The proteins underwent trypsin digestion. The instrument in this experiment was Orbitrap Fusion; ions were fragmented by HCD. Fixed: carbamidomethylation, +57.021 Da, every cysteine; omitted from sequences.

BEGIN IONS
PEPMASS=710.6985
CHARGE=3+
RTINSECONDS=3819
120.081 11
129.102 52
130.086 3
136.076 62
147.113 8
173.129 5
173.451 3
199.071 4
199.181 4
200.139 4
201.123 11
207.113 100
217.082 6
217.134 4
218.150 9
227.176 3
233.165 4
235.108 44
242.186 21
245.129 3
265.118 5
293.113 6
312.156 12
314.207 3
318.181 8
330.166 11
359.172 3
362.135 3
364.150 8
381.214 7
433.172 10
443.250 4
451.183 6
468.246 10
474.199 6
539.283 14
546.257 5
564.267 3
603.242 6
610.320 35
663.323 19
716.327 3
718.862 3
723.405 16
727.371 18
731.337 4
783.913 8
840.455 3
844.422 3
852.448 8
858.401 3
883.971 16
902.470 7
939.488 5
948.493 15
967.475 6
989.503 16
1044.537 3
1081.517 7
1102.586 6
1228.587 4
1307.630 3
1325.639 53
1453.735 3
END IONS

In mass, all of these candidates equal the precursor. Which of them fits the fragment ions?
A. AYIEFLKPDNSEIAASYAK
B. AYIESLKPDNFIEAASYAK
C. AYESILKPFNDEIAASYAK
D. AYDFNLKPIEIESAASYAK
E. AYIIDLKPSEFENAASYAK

C, peptide AYESILKPFNDEIAASYAK. Matched b and y ion counts: 11 for A, 16 for B, 23 for C, 9 for D and 8 for E.

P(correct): 99%
Annotation: 147.11 (y1); 218.15 (y2); 381.21 (y3); 468.25 (y4); 539.28 (y5); 610.32 (y6); 723.41 (y7); 852.45 (y8); 967.48 (y9); 1081.52 (y10); 1228.59 (y11); 1325.64 (y12); 663.32 (y12^2+); 1453.74 (y13); 727.37 (y13^2+); 783.91 (y14^2+); 840.46 (y15^2+); 883.97 (y16^2+); 948.49 (y17^2+); 235.11 (b2); 364.15 (b3); 451.18 (b4); 564.27 (b5); 129.10 (y1-H2O); 130.09 (y1-NH3); 200.14 (y2-H2O); 201.12 (y2-NH3); 1307.63 (y12-H2O); 718.86 (y13-NH3^2+); 939.49 (y17-H2O^2+); 433.17 (b4-H2O); 546.26 (b5-H2O); 207.11 (a2); 199.07 (internal ES-H2O); 199.18 (internal IL-CO); 217.08 (internal ES); 217.13 (internal PF-CO); 227.18 (internal IL); 242.19 (internal LK); 245.13 (internal PF); 265.12 (internal YE-CO); 293.11 (internal YE); 312.16 (internal ESI-H2O); 314.21 (internal SIL); 330.17 (internal ESI); 359.17 (internal PFN); 443.25 (internal ESIL); 474.20 (internal PFND); 603.24 (internal PFNDE); 716.33 (internal PFNDEI); 120.08 (imm F); 136.08 (imm Y)
Probably mixed in: GLFLSSNDLQLGR/2 at m/z 710.39, with 318.18 (b3); 902.47 (y8); 989.50 (y9); 1102.59 (y10)